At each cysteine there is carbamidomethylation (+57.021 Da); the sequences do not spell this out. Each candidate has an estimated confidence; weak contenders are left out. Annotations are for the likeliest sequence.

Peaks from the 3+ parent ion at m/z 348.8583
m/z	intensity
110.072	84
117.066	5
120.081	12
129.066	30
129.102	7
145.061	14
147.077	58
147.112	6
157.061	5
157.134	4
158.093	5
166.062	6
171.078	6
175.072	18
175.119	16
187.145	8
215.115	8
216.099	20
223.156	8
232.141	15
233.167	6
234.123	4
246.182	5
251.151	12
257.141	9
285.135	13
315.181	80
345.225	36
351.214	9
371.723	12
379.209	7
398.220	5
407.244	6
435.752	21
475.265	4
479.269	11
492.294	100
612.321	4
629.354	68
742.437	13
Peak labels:
mz,ion
175.119,y1+
742.437,y6+
371.723,y6++
435.752,y8++
479.269,y9++
175.072,b2+
158.093,y1-NH3+
157.061,b2-H2O+
147.077,a2+
216.099,int. SAG
Best match: SSAGPKRDAR
Assignment confidence: 90%
Elemental formula: C41H73N17O15
Bond coverage: 4 of 9
Source protein: Apoptosis inhibitor 5 (API5, Q9BZZ5)
Location: 469-478
Protein's organism: Homo sapiens
Observed mass: 1043.553 Da

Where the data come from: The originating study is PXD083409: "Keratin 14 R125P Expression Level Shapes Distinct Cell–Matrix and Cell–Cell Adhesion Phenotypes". Species of origin: Homo sapiens. Conditions of this sample: material: integrin adhesion complexes from keratinocytes; time: 72 h culture; extract: DTBP-crosslinked integrin adhesion complex isolation, in-gel trypsin digestion. Proteins were subjected to digestion with trypsin. Note that the instrument was Q Exactive HF.